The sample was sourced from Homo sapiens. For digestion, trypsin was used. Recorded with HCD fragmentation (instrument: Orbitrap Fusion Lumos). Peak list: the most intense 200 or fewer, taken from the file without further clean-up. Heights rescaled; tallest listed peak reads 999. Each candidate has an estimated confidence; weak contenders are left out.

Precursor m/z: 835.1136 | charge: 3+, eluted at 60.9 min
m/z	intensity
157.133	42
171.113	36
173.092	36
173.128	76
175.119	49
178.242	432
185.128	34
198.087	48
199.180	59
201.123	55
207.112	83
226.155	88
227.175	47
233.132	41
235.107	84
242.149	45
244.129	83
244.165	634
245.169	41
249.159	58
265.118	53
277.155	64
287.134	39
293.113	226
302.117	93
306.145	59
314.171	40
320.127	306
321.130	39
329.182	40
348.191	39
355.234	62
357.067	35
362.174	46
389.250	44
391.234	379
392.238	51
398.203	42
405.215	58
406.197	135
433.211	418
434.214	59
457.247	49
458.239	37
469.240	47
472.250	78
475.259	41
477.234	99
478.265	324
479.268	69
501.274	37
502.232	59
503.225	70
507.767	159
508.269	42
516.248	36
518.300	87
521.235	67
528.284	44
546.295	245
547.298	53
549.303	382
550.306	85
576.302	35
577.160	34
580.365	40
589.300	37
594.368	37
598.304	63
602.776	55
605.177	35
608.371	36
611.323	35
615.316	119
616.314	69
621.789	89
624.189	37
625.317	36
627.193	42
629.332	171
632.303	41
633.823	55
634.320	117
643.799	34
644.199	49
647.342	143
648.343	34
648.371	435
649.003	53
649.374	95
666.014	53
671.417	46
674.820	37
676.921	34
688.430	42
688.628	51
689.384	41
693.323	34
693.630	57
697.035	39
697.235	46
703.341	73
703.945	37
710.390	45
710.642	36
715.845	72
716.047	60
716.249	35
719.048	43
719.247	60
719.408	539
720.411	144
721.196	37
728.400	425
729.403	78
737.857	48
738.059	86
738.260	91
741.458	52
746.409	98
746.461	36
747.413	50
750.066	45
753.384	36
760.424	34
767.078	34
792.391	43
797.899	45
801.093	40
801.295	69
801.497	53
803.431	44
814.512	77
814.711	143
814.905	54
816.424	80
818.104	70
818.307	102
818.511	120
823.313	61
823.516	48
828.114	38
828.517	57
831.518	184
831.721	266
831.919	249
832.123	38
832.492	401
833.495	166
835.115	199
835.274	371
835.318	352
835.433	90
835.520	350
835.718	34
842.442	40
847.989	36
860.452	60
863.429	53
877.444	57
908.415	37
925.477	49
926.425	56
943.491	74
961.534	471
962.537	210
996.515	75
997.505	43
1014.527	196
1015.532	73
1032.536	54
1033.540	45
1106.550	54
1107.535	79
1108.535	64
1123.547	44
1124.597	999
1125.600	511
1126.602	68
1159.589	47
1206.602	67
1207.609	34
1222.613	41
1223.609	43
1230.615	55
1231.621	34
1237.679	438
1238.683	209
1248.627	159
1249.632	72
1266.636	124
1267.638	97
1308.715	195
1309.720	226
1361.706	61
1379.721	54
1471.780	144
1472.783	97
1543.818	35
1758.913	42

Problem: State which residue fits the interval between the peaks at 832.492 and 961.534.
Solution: It works out to 129.042, which fits glutamate (E) (residue mass 129.043).

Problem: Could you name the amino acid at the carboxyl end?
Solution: Lysine, symbol K.

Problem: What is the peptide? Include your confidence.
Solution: ATM(+15.99)ILTVGGTAYAIYELAVASFPK - 99%

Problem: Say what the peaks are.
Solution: 1124.597 y(10), 244.165 y(2), 719.408 y(7), 1125.600 y(10) iso1, 961.534 y(9), 1237.679 y(11), 648.371 y(6), 728.400 b(7)-H2O, 433.211 b(4), 832.492 y(8), 549.303 y(5), 391.234 y(3), 478.265 y(4), 320.127 b(3), 546.295 b(5), 293.113 internal YE, 1309.720 y(12) iso1, 962.537 y(9) iso1, 1238.683 y(11) iso1, 1014.527 b(11)-H2O, 1308.715 y(12), 629.332 b(6)-H2O, 833.495 y(8) iso1, 1248.627 b(13)-H2O, 720.411 y(7) iso1, 1471.780 y(13), 647.342 b(6), 406.197 internal IYE, 1266.636 b(13), 477.234 internal AIYE, 746.409 b(7), 1267.638 b(13) iso1, 1472.783 y(13) iso1, 649.374 y(6) iso1, 302.117 b(3)-H2O, 226.155 y(2)-H2O, 518.300 a(5), 550.306 y(5) iso1, 235.107 internal AY, 207.112 internal AY-CO, 729.403 b(7)-H2O iso1, 173.128 internal TV-CO, 943.491 b(10)-H2O, 1015.532 b(11)-H2O iso1, 1249.632 b(13)-H2O iso1, 479.268 y(4) iso1, 1126.602 y(10) iso2, 277.155 internal IY, 355.234 internal LAVA, 1361.706 b(14)-H2O, 860.452 b(9), 434.214 b(4) iso1, 306.145 internal AYA, 199.180 internal IL-CO, 405.215 a(4), 249.159 internal IY-CO, 201.123 internal TV, 1379.721 b(14), 1032.536 b(11), 265.118 internal YE-CO, 547.298 b(5) iso1, 392.238 y(3) iso1, 747.413 b(7) iso1, 227.175 internal IL, 362.174 internal TM(+15.99)I, 1033.540 b(11) iso1, 242.149 internal AVA, 803.431 b(8), 528.284 b(5)-H2O, 157.133 internal AI-CO, 475.259 internal TM(+15.99)IL, 245.169 y(2) iso1, 314.171 internal ELA, 329.182 internal AVAS, 842.442 b(9)-H2O, 348.191 internal YAI, 321.130 b(3) iso1, 287.134 internal GGTA, 171.113 internal AV, 173.092 b(2), 185.128 internal AI, 648.343 b(6) iso1

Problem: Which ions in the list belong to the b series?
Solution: b2, b3, b4, b5, b6, b7, b8, b9, b11, b13 and b14.

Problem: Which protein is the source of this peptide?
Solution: Cytochrome c oxidase subunit 7A2, mitochondrial (COX7A2, P14406), residues 57 to 80.